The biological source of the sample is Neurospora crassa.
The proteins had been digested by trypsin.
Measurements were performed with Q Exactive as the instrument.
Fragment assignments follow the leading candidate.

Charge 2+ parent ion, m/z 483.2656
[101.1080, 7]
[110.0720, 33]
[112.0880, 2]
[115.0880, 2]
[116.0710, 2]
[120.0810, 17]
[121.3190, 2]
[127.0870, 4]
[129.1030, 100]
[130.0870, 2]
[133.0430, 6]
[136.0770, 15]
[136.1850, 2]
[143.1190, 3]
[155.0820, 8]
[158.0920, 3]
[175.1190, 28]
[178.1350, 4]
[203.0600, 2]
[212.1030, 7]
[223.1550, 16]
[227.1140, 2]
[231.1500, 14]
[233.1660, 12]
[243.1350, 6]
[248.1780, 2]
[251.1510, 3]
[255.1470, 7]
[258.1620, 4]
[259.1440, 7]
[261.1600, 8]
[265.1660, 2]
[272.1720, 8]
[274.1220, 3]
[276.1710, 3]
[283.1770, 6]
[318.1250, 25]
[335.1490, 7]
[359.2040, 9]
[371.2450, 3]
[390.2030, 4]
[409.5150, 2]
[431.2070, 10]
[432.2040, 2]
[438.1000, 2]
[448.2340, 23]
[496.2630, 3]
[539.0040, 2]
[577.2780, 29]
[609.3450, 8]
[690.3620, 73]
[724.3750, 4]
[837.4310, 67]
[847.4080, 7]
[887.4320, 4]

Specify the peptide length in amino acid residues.
7 residues in total.

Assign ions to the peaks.
| m/z | ion |
|---|---|
| 175.12 | y1 |
| 335.15 | y2 |
| 448.23 | y3 |
| 577.28 | y4 |
| 690.36 | y5 |
| 837.43 | y6 |
| 276.17 | b2 |
| 158.09 | y1-17 |
| 318.13 | y2-17 |
| 431.21 | y3-17 |
| 258.16 | b2-18 |
| 259.14 | b2-17 |
| 371.25 | b3-18 |
| 101.11 | a1 |
| 248.18 | a2 |
| 233.17 | int. FI-28 |
| 243.14 | int. IE |
| 261.16 | int. FI |
| 274.12 | int. IC(cam) |
| 390.20 | int. FIE |
| 112.09 | imm R-17 |
| 120.08 | imm F |
| 133.04 | imm C(cam) |

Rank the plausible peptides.
KFIEIC(cam)R
How sure: 99%

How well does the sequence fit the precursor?
The calculated m/z equals 483.2655; accordingly, the error equals +0.2 ppm.